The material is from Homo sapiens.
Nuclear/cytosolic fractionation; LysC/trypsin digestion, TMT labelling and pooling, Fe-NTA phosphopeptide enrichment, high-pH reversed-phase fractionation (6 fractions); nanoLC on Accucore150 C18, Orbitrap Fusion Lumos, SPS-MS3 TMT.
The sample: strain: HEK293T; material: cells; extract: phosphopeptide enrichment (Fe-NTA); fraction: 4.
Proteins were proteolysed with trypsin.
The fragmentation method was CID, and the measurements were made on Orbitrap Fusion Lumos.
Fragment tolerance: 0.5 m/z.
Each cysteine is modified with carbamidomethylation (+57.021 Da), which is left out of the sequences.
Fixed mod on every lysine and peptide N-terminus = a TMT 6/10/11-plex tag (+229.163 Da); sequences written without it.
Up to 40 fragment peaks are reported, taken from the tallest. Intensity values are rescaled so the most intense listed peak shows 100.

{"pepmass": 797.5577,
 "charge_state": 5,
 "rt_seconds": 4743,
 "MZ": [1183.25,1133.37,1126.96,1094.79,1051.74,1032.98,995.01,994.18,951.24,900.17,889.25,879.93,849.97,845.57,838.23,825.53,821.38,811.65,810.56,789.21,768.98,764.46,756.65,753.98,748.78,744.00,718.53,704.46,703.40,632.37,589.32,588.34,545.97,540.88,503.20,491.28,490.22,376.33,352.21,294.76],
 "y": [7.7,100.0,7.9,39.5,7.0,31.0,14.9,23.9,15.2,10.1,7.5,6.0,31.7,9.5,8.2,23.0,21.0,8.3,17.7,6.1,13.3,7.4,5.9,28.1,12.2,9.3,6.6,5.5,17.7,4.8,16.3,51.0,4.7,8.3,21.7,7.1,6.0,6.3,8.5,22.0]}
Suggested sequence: M(ox)LPHAPGVQMQAIPEDAVHEDS(ph)GDEDGEDPDK
Confidence in the match: medium
Other possibilities: MLPHAPGVQM(ox)QAIPEDAVHEDS(ph)GDEDGEDPDK (very low)
Localization is not certain.
Source protein: Histone deacetylase 2 (HDAC2, Q92769) | Taxon: Homo sapiens | Observed mass: 3982.752 Da
Annotation, assuming the first: 376.33 is y1, 491.28 is y2, 588.34 is y3, 294.76 is y3 2+, 703.40 is y4, 352.21 is y4 2+, 889.25 is y6, 1133.37 is y8, 1183.25 is y19 2+, 789.21 is y19 3+, 490.22 is b2, 718.53 is b11 2+, 753.98 is b12 2+, 810.56 is b13 2+, 838.23 is b21 3+, 951.24 is b24 3+, 994.18 is b25 3+, 1051.74 is b27 3+, 1094.79 is b28 3+, 589.32 is y3 M+1, 704.46 is y4 M+1